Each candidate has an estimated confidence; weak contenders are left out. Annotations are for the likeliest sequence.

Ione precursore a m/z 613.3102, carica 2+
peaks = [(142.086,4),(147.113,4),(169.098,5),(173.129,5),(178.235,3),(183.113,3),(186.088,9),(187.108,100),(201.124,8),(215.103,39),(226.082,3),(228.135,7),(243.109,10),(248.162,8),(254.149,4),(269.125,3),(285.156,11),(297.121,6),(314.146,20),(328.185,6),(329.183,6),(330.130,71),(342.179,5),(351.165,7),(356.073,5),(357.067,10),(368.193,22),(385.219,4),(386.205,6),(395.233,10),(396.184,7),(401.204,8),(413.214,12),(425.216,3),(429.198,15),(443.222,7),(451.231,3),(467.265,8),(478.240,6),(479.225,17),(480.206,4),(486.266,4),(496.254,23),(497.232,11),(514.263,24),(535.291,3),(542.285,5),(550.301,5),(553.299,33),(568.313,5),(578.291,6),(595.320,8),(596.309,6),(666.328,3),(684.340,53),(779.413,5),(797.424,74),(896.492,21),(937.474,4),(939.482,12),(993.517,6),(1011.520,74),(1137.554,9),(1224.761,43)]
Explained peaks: y_1 (147.113) | y_2 (248.162) | y_3 (395.233) | y_5 (553.299) | y_6 (684.340) | y_7 (797.424) | y_8 (896.492) | y_9 (1011.520) | b_2 (215.103) | b_3 (330.130) | b_4 (429.198) | b_5 (542.285) | y_5-18 (535.291) | y_6-18 (666.328) | y_7-18 (779.413) | y_9-18 (993.517) | a_2 (187.108) | a_4 (401.204) | int DVL (328.185)
Suggested sequence: DVDVLMGTFTK
Estimated probability: 99%
Calculated mass: 1224.6060 Da | Precursor mass error: -0.1 ppm | Cleavages seen: 8 of 10 | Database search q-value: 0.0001 | Neutral mass: 1224.606 Da

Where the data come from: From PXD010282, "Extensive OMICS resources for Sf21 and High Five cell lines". Organisms in this study: Spodoptera frugiperda and Trichoplusia ni. Recorded for this sample: strain: High Five; material: cells; extract: tryptic peptides, high pH reversed-phase prefractionated; method: MaxQuant Andromeda peak list, HCD FTMS. Proteolytic enzyme: trypsin. Charge deconvolution was applied to those fragments whose charge was readable.